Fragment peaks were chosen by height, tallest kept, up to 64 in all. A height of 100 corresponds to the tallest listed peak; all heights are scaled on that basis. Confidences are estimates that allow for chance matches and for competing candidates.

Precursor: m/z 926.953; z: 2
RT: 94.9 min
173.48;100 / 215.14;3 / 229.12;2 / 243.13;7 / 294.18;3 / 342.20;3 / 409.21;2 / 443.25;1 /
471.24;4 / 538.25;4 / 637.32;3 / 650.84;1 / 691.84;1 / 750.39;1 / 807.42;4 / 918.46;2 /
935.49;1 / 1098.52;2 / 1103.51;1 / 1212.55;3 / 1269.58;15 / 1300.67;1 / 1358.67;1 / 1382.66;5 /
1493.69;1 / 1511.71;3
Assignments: y2 +FK = 294.18 | y3 +D = 409.21 | y4 +E = 538.25 | y5 +V = 637.32 | y7 +GL = 807.42 | y8 +Q = 935.49 | y9 +M(diox) = 1098.52 | y10 +N = 1212.55 | y11 +G = 1269.58 | y12 +L = 1382.66 | y12²⁺ = 691.84 | y13 +E = 1511.71 | b2 +LE = 243.13 | b3 +V = 342.20 | b4 +E = 471.24 | b10 = 1103.51 | y8-NH3 = 918.46 | y13-H2O = 1493.69 | a2 = 215.14
Match: LEVELGNM(diox)QGLVEDFK, 90%
PTMs: dioxidation on M8
Intensity explained: 39%
Cleavages seen: 13 of 15
Measured neutral mass: 1851.891 Da
Order not shown by the fragments: L1-E2, F15-K16

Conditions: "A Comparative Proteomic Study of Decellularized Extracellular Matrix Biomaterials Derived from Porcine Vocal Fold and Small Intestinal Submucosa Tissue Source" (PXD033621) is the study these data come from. The sample was prepared from Sus scrofa. Recorded for this sample: material: small intestinal submucosa; treatment: decellularized (commercial). Proteins were cut into peptides with trypsin. Source instrument: Orbitrap Fusion.